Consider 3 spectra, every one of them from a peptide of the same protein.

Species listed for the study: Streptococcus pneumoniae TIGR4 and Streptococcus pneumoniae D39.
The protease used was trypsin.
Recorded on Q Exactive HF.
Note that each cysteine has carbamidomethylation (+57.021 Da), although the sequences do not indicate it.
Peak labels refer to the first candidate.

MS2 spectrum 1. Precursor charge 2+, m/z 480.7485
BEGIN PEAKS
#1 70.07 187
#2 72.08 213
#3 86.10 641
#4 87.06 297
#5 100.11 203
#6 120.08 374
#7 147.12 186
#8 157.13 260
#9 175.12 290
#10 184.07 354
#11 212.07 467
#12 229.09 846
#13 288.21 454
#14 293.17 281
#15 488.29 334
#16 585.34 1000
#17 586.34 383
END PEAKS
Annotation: [(70.07, "Imm-P"), (86.10, "Imm-L/I"), (87.06, "a1"), (120.08, "Imm-F"), (175.12, "y1"), (212.07, "b2-17"), (229.09, "b2"), (288.21, "y2"), (293.17, "y5^2"), (488.29, "y4"), (585.34, "y5")]
Peptide: NNFPAELR, probability 99%

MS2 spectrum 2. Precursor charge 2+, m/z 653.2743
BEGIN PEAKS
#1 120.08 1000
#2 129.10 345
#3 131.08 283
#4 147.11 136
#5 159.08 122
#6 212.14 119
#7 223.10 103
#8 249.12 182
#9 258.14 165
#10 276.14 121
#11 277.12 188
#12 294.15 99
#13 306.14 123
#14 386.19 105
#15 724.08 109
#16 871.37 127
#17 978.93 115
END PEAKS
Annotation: [(120.08, "Imm-F"), (129.10, "y1-18"), (131.08, "a2"), (147.11, "y1"), (159.08, "b2"), (276.14, "y2-18"), (277.12, "y2-17"), (294.15, "y2"), (306.14, "b3"), (871.37, "y7")]
Peptide: SAFEDANNYM(+15.99)K, probability 99%

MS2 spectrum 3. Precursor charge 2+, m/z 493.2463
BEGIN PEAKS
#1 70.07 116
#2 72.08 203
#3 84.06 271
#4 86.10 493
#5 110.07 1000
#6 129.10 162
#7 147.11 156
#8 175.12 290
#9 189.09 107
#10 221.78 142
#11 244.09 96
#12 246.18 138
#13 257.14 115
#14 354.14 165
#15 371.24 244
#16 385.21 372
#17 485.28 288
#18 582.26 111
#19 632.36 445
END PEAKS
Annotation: [(70.07, "Imm-P"), (72.08, "Imm-V"), (110.07, "Imm-H"), (175.12, "y1"), (189.09, "a2"), (354.14, "b3"), (371.24, "y3"), (385.21, "y6^2"), (485.28, "y4"), (632.36, "y5")]
Peptide: SEHFNPVR, probability 99%

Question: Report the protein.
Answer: site-specific DNA-methyltransferase (adenine-specific) (hsdM, A0A0H2ZNQ8, Streptococcus pneumoniae).

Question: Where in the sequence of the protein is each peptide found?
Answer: SAFEDANNYMK (111-121), NNFPAELR (289-296), SEHFNPVR (401-408).

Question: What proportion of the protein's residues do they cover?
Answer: 6%, that is 27 of 487 residues.